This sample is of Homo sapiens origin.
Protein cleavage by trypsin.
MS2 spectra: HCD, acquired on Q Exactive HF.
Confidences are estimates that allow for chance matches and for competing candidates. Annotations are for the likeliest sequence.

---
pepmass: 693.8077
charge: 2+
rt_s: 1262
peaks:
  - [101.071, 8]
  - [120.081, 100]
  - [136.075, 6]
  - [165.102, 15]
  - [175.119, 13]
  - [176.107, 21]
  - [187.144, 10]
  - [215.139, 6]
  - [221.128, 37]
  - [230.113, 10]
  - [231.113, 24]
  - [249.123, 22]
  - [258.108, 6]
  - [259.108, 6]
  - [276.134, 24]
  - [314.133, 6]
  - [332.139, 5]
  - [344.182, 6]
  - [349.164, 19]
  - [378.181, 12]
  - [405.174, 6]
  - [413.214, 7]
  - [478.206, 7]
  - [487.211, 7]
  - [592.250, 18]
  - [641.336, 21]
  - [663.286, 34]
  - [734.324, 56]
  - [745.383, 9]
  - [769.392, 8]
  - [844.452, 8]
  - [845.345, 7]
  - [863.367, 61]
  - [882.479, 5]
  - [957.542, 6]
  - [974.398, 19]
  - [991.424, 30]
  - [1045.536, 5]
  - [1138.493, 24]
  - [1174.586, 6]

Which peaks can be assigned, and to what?
- 175.119: y1 +R
- 349.164: y2 +C[Propionamide]
- 478.206: y3 +E
- 592.250: y4 +N
- 663.286: y5 +A
- 734.324: y6 +A
- 863.367: y7 +E
- 991.424: y8 +Q
- 1138.493: y9 +F
- 249.123: b2 +FT
- 332.139: y2-NH3
- 974.398: y8-NH3
- 487.211: y8-H2O²⁺
- 231.113: b2-H2O
- 378.181: b3-H2O
- 221.128: a2
- 230.113: internal QE-CO
- 258.108: internal QE
- 276.134: internal FQ
- 405.174: internal FQE
- 101.071: imm Q
- 120.081: imm F

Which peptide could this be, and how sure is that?
FTFQEAANEC[Propionamide]R
Match probability: 0.99